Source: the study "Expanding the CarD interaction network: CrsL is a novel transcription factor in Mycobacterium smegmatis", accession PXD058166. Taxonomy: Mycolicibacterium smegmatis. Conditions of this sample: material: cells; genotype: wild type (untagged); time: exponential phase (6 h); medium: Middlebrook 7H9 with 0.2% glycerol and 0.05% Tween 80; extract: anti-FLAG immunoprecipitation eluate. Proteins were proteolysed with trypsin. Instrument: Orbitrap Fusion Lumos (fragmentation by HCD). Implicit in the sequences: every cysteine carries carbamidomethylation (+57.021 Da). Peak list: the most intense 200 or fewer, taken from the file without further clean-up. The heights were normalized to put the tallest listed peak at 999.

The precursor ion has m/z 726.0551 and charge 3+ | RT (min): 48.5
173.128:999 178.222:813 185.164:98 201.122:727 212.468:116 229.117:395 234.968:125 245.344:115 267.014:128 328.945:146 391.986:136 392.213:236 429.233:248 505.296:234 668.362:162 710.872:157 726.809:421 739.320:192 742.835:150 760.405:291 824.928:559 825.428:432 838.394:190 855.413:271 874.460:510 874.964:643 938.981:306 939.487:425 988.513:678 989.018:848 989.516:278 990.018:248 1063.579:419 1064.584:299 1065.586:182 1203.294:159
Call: TVVEVEVDEIGPSLRYATAK
Confidence: very likely
Mods: none
Calculated monoisotopic mass: 2175.1423 Da
Matched intensity: 70%
Cleavages seen: 7 of 19
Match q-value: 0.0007
Taxon: Mycolicibacterium smegmatis
Measured neutral mass: 2175.143 Da
Assigned peaks: 173.13 a2+, 201.12 b2+, 229.12 internal VE, 429.23 b4+, 710.87 y13++, 760.41 y14++, 824.93 y15++, 825.43 y15++ M+1, 874.46 y16++, 874.96 y16++ M+1, 938.98 y17++, 939.49 y17++ M+1, 988.51 y18++, 989.02 y18++ M+1, 989.52 y18++ M+2, 990.02 y18++ M+3, 1063.58 y10+, 1064.58 y10+ M+1, 1065.59 y10+ M+2